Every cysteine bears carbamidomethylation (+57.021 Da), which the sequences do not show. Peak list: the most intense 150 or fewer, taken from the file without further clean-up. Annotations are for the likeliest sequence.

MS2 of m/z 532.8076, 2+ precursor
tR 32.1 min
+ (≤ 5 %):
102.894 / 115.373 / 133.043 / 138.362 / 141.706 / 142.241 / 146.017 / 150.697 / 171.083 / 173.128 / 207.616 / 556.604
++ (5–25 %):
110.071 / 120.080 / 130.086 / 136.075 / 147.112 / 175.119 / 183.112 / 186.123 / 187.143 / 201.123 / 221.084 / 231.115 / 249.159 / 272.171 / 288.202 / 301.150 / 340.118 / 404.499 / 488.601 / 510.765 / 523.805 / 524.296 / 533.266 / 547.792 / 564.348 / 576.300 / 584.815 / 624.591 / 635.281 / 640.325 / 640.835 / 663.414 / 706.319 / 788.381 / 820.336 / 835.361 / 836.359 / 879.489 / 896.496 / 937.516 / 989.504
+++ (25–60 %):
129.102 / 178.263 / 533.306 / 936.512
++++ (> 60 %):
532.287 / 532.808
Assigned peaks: y1 at 175.119, y2 at 288.202, y4 at 564.348, y5 at 663.414, y7 at 879.489, y8 at 936.512, b2 at 186.123, b3 at 301.150, precursor-H2O^2 at 523.805, precursor-NH3^2 at 524.296, precursor^2 at 532.808, immonium Y at 136.075, precursor^2+i at 533.306, y8+i at 937.516
Interpretation: KGDTVYILR (99%)
Error: -1.8 ppm; Cleavages seen: 7 of 8; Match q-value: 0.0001; From protein: Sorbin and SH3 domain containing 2 (SORBS2, A0A8I5NQ01); Measured neutral mass: 1063.601 Da; Order not fixed by the main ion series: Y6-I7

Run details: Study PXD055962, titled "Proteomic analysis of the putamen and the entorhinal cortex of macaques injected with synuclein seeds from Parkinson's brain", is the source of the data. Recorded for this sample: organism: Papio (baboon). The peptides result from digestion with trypsin. MS instrument: Orbitrap Fusion Lumos | fragmentation: HCD.